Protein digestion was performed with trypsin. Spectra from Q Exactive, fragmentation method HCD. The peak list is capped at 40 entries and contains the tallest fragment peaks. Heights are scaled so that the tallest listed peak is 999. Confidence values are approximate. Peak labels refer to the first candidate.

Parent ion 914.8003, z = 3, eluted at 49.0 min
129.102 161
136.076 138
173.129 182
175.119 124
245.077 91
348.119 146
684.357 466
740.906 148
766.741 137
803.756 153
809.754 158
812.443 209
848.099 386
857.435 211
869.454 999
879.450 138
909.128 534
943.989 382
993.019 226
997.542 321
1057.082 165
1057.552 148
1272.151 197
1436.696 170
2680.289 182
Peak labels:
* 173.129 = a2
* 175.119 = y1
* 245.077 = internal DE
* 684.357 = y13²⁺
* 740.906 = y14²⁺
* 809.754 = y22³⁺
* 812.443 = y7
* 848.099 = y23³⁺
* 857.435 = b8
* 869.454 = y8
* 909.128 = precursor-NH3³⁺
* 993.019 = y18²⁺
* 997.542 = y9
* 1057.082 = y19²⁺
Best candidate: SLDEGQKVEFEIGQGQKGPQAQNVR (prob. 90%)
Modifications: none; Calculated monoisotopic mass: 2741.3733 Da; Intensity explained: 68%; Bonds covered: 11 of 24; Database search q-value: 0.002; Precursor neutral mass: 2741.379 Da; Stretches of unproven order: S1-L2, E4-Q6, E9-E11, G13-Q16, P19-V24